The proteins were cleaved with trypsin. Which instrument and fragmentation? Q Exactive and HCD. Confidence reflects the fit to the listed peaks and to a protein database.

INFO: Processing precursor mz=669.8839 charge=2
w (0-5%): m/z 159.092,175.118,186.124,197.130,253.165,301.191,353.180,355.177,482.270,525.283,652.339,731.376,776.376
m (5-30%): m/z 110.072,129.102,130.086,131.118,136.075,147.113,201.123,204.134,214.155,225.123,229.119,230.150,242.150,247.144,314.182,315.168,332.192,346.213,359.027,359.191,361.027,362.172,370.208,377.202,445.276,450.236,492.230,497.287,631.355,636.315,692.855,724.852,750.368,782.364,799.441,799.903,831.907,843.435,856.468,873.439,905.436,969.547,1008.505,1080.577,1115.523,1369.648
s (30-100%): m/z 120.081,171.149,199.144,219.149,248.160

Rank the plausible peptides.
#1 LQQLGPAWIQGK, probability 99%

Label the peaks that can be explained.
129.102: y1-H2O, 130.086: y1-NH3, 147.113: y1, 159.092: imm(W), 186.124: y2-H2O, 204.134: y2, 214.155: a2, 225.123: b2-NH3, 242.150: b2, 314.182: y3-H2O, 315.168: y3-NH3, 332.192: y3, 353.180: b3-NH3, 355.177: int(PAW), 370.208: b3, 445.276: y4, 631.355: y5, 799.441: y7, 856.468: y8, 969.547: y9, 1080.577: y10-NH3

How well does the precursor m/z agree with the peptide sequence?
The theoretical m/z is 669.8801, which gives an error of +5.7 ppm.